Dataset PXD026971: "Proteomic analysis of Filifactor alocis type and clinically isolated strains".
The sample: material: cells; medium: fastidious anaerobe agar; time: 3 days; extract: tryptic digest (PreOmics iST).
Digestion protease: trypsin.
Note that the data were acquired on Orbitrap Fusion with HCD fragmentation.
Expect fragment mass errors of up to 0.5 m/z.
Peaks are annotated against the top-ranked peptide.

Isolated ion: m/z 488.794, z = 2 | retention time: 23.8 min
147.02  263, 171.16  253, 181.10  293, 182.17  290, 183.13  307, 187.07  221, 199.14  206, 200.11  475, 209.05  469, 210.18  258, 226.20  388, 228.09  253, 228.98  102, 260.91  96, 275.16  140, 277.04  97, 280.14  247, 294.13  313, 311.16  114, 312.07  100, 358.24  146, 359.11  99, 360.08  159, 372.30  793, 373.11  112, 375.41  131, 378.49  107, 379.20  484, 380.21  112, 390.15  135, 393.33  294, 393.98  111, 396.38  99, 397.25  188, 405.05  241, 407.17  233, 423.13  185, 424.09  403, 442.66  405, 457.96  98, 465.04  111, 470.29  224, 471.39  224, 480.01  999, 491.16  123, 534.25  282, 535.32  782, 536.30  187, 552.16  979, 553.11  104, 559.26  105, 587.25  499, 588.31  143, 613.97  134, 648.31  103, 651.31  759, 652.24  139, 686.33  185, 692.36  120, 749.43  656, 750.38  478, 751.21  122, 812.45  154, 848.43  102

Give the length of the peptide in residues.
A total of 8 residues.

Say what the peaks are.
y1 +K at 147.02; y2 +K at 275.16; y3 +P at 372.30; y4 +Y at 535.32; y5 +I at 648.31; y6 +T at 749.43; y6^2 at 375.41; y7 +V at 848.43; b2 +QV at 228.09; b3-H2O at 311.16; b7-H2O at 812.45; a2 at 200.11; precursor-H2O^2 at 480.01; y3+i at 373.11; y4+i at 536.30

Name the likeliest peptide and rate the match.
QVTIYPKK, 0.99

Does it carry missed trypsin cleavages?
Yes: after K7 (1 in all).

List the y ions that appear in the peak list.
y1, y2, y3, y4, y5, y6 and y7.

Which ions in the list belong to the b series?
b2.

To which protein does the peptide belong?
Copper amine oxidase domain protein (HMPREF0389_01225, D6GSY8), residues 701 to 708.